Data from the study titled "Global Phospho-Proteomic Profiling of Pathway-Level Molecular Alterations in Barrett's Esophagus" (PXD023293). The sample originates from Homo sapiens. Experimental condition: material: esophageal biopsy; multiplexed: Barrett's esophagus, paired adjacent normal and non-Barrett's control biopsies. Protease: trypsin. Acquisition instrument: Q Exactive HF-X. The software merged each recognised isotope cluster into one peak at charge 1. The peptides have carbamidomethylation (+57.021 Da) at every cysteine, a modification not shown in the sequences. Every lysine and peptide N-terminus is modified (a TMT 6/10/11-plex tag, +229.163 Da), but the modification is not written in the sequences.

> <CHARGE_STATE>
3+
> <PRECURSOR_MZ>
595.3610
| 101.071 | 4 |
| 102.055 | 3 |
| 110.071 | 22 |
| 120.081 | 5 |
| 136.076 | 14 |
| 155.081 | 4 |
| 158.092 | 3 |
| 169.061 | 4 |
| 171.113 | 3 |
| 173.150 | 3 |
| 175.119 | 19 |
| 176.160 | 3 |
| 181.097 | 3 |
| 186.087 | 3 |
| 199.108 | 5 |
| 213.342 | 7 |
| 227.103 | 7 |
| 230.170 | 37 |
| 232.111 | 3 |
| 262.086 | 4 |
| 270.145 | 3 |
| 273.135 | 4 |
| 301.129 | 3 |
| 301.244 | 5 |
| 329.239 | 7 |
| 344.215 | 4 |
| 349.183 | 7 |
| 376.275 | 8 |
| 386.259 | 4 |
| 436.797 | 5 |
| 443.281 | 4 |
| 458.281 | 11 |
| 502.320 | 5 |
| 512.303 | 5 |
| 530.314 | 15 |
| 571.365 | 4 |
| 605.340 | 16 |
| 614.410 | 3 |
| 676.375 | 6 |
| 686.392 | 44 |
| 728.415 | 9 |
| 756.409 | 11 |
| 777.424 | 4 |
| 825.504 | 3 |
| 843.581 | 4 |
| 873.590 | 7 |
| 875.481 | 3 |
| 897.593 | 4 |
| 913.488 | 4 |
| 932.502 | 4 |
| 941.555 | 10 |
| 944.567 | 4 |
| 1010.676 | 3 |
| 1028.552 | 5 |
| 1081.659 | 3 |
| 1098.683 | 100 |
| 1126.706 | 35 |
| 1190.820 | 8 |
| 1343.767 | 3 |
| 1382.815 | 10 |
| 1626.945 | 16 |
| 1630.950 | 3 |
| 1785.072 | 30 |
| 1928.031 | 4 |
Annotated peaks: 101.071: immonium Q, 102.055: immonium E, 158.092: y_1-NH3, 175.119: y_1, 230.170: tag ion, 301.244: a_1, 329.239: b_1, 436.797: y_5²⁺, 458.281: b_2, 571.365: b_3, 686.392: b_4, 728.415: y_10²⁺, 825.504: internal-PEIQK, 1081.659: y_7-NH3, 1098.683: y_7
Best hit: VEIDPEIQKVR
Confidence: 0.85
Not ruled out: VELDPEIQKVR (0.15)
The I/L forms fit the peaks equally well.
PTMs: only the fixed ones
Formula: C74[13C]8H140N18[15N]2O23
Calculated mass: 1783.0609 Da
Bond coverage: 6 of 10
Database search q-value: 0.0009
Measured neutral mass: 1783.061 Da
Cleavage: one end was not made by the enzyme